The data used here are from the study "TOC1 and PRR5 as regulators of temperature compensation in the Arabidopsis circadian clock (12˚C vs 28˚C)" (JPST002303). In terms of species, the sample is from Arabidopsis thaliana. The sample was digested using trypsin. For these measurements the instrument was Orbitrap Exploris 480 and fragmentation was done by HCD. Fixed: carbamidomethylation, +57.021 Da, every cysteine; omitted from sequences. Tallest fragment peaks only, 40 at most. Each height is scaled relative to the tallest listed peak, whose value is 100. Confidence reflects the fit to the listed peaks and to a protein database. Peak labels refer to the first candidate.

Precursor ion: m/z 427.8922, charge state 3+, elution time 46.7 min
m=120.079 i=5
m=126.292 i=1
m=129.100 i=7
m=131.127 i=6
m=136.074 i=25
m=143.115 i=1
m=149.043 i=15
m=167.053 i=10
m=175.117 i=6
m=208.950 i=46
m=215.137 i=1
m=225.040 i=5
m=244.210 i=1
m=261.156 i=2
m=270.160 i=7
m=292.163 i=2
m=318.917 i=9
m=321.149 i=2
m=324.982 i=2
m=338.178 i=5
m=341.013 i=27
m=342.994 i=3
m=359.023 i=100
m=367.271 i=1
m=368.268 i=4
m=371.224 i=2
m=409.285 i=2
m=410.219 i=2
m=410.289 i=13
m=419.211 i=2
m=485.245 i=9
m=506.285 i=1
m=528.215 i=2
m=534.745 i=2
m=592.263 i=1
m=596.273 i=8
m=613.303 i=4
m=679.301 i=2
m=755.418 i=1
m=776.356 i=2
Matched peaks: 175.117 y(1); 338.178 y(2); 485.245 y(3); 613.303 y(4); 776.356 y(5); 292.163 b(2); 321.149 y(2)-NH3; 596.273 y(4)-NH3; 120.079 Imm-F; 136.074 Imm-Y
Sequences that fit:
  YKITYQFYR, probability 99%
Mods: none | Molecular formula: C63H88N14O15 | Precursor error: -0.5 ppm | Share of listed intensity explained: 20% | Bond coverage: 6 of 8 | Measured neutral mass: 1280.655 Da | Stretches of unproven order: Y1-K2, I3-T4